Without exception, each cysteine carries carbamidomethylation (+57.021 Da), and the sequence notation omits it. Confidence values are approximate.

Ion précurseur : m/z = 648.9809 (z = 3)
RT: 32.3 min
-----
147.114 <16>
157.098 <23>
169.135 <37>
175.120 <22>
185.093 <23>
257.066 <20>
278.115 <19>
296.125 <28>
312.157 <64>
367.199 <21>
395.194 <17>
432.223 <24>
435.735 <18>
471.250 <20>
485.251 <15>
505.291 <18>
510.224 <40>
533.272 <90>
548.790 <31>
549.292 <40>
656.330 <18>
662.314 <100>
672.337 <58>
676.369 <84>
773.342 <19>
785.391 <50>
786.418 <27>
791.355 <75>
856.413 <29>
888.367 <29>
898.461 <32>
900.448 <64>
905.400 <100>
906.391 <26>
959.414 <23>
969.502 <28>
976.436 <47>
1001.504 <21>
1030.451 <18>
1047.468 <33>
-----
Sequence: SPEDKVQ[Deamidated]IAANEETQER
Conf.: very high
PTMs: deamidation on Q7
Chemical formula: C79H129N23O34
Bonds covered: 10 of 16
Protein's organism: Homo sapiens
Observed mass: 1943.921 Da
Order not fixed by the main ion series: S1-P2, E3-V6, Q7-I8, Q15-E16
Peak identities: 157.098 -> a2; 175.120 -> y1; 185.093 -> b2; 296.125 -> b3-H2O; 432.223 -> y3; 485.251 -> b9(2+); 533.272 -> y4; 656.330 -> b6; 662.314 -> y5; 773.342 -> y6-H2O; 791.355 -> y6; 888.367 -> y7-NH3; 898.461 -> b8; 905.400 -> y7; 959.414 -> y8-NH3; 969.502 -> b9; 976.436 -> y8; 1030.451 -> y9-NH3; 1047.468 -> y9

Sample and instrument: The specimen is from Homo sapiens. Protein digestion was performed with trypsin. Precursors were fragmented using HCD.